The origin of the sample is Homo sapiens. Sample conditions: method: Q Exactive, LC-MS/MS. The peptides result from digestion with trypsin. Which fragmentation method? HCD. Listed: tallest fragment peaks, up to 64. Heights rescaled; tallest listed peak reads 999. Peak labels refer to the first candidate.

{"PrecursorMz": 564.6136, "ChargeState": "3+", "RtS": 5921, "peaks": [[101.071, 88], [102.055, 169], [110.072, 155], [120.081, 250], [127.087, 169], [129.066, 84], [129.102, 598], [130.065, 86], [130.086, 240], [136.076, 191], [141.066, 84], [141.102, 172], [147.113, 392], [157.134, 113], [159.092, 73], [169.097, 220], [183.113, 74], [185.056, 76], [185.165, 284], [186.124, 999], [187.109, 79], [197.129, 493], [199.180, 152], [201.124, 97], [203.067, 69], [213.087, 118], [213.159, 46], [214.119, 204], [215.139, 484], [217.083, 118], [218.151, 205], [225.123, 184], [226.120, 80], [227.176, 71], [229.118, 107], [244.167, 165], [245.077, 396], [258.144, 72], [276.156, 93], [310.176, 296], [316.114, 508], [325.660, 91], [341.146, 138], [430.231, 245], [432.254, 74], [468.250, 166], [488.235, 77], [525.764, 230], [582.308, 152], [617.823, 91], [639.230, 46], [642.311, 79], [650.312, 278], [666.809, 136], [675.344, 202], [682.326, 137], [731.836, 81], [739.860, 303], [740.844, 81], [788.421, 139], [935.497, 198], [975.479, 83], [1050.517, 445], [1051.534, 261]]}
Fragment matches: E immonium 102.06, F immonium 120.08, y1-H2O 129.10, y1-NH3 130.09, y1 147.11, a2 186.12, b2 214.12, y2-H2O 258.14, y2 276.16, int(DEA) 316.11, y3 432.25, y7++ 468.25, y8++ 525.76, y9++ 582.31, y10++ 617.82, b6 642.31, y5 675.34, y12++ 739.86, y6 788.42, y7 935.50, y8 1050.52
Plausible peptides:
#1 NVDEAIN[Deamidated]FINEREK	confident
Formula: C72H114N20O27 | Backbone bonds with an ion: 10 of 13 | Protein: Aldehyde dehydrogenase family 3 member A2 (ALDH3A2, P51648) | Species: Homo sapiens | Neutral mass: 1690.819 Da | Order taken from the database: N1-V2, D3-E4, N10-E11